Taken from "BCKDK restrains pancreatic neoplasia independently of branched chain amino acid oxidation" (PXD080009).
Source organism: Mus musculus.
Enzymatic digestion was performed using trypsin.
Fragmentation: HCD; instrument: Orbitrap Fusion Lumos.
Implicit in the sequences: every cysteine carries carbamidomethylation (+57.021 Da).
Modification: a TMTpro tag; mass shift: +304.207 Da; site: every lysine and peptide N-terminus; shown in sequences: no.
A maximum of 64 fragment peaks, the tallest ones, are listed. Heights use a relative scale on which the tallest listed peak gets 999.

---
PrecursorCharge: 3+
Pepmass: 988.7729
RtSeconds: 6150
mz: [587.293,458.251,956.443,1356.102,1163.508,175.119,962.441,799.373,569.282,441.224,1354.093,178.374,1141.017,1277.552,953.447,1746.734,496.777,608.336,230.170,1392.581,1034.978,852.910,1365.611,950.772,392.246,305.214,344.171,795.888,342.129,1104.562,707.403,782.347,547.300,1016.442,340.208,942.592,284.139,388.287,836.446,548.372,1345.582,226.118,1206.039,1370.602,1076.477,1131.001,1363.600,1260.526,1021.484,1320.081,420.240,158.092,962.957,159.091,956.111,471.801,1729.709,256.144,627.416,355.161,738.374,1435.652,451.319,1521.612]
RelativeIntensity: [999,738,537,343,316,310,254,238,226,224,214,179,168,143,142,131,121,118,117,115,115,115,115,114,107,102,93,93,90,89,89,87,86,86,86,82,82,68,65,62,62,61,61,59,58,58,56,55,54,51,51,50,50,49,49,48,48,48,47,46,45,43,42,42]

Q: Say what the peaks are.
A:
y1 +R 175.119
y3 +PW 458.251
y4 +E 587.293
y6 +PD 799.373
y7 +Y 962.441
y8 +N 1076.477
y9 +S 1163.508
y10 +N 1277.552
b1 +S 392.246
y1-17 158.092
y2-17 344.171
y3-17 441.224
y4-18 569.282
y6-17 782.347
y10-17 1260.526
b3-98 608.336
b4-98 707.403
b5-98 836.446
b6-98^2 496.777
b10-98^2 738.374
parent-98^3 956.111
internal-PQ 226.118
internal-PW-28 256.144
internal-PW 284.139
internal-PDE 342.129
internal-EPQ 355.161
imm. W 159.091
tag ion 305.214

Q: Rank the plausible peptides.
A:
  SFS[Phospho]VEREPQENNSNYPDEPWR [90%]
  S[Phospho]FSVEREPQENNSNYPDEPWR [10%]